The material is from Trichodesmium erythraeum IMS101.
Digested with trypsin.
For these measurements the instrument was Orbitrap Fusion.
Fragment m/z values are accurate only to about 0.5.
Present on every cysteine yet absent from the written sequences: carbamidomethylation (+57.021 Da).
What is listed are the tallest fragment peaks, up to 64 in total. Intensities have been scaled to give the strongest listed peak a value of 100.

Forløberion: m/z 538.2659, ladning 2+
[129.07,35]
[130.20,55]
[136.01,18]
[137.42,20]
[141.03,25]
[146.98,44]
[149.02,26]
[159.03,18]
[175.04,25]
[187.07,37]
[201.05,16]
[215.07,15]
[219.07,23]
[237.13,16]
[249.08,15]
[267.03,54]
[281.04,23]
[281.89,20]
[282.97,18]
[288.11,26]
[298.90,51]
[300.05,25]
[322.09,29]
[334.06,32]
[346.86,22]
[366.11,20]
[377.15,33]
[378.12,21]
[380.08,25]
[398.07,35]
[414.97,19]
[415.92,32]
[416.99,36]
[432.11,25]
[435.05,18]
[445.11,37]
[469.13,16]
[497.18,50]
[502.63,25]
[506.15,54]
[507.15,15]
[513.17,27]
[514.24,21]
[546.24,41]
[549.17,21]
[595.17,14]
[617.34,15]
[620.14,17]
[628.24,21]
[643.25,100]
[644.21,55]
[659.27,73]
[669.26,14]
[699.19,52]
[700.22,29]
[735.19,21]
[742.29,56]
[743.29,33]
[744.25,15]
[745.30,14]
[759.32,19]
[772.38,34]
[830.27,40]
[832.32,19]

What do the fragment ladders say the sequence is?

A precursor at m/z 538.2659 with charge 2+ means a neutral mass of 1074.517 Da.

y ions: C-terminus first, starting mass water plus a proton (19.018):
y1 146.98: +127.96 = K/Q
y3 377.15: +230.17 = a gap that may be D + D, or E + T, or M + V (this step gives no order)
y4 506.15: +129.00 = E
y5 643.25: +137.10 = H
y6 742.29: +99.04 = V
MH+ exceeds the last y ion by 333.23, corresponding to a gap that may be F + W, or M(+15.99) + W (this step gives no order)

Here is the b series, read from the N-terminus and starting from a proton (1.007):
b ion 187.07: +186.06 = a gap that may be W, or A + D, or E + G, or S + V (this step gives no order)
b ion 334.06: +146.99 = F
b ion 699.19: +365.13 = a gap that this step does not resolve
b ion 830.27: +131.08 = M
Mass difference, last b ion to MH+ minus H2O: 227.24 = a gap that may be A + R, or K/Q + V, or L/I + N (this step gives no order)

The complement of y 146.98 lies 99.28 from b 830.27: V

So far the sequence reads <186.06>FVHEMV(K/Q), with masses in place of the unread parts.

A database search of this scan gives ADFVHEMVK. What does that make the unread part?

AD accounts for the 186.06 gap (calc. 186.064).
Peptide mass: 1074.517 Da (calculated).

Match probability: 0.99
Labelled peaks: 643.25 y5, 742.29 y6, 644.21 y5 iso1, 506.15 y4, 699.19 b6, 146.98 y1, 830.27 b7, 445.11 y7++, 187.07 b2, 129.07 y1-H2O, 743.29 y6 iso1, 377.15 y3, 334.06 b3, 322.09 y5++, 700.22 b6 iso1, 502.63 y8++, 159.03 a2, 507.15 y4 iso1